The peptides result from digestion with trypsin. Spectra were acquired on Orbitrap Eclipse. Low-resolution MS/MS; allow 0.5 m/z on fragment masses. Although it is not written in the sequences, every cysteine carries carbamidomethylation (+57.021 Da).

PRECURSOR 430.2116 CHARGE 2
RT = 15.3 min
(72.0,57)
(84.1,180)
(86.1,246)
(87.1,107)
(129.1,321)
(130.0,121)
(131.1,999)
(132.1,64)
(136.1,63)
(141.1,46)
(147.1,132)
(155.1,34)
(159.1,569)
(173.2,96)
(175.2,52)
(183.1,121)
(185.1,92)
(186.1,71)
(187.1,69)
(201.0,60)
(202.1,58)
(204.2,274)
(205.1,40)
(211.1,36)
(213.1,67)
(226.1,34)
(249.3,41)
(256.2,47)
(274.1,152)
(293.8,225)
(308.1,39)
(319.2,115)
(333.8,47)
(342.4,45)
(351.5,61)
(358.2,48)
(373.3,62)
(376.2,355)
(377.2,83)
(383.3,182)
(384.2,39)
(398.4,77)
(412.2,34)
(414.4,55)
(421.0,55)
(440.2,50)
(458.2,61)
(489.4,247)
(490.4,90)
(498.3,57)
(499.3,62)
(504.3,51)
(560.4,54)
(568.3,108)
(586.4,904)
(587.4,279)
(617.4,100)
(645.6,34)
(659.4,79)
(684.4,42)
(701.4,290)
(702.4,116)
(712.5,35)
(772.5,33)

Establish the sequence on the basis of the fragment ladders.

Precursor record: m/z 430.2116 | charge 2+ | neutral mass 858.409 Da.

Series: y; read from: C-terminus; start: water plus a proton (19.018):
y1 147.1: +128.1 = K/Q
y2 204.2: +57.1 = G
y3 319.2: +115.0 = D
y4 376.2: +57.0 = G
y5 489.4: +113.2 = L/I
y6 586.4: +97.0 = P
y7 701.4: +115.0 = D
y8 772.5: +71.1 = A
Last y ion to MH+: 86.9 = S

The b series is read from the N-terminus and starts from a proton (1.007):
b2 159.1: +158.1 = a gap, perhaps A + S, or G + T
b3 274.1: +115.0 = D

The match is SADPLGDGK (calculated mass 858.408 Da). Caveat: nothing in these steps tells L from I or K from Q.

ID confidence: 99%
Assignments: immonium L/I 86.1, y1-H2O 129.1, a2 131.1, b2-H2O 141.1, y1 147.1, b2 159.1, y2 204.2, b3-H2O 256.2, b3 274.1, y6 2+ 293.8, y3 319.2, y4-H2O 358.2, y4 376.2, y4 M+1 377.2, y5 489.4, y5 M+1 490.4, y6-H2O 568.3, y6 586.4, y6 M+1 587.4, y7-NH3 684.4, y7 701.4, y7 M+1 702.4, y8 772.5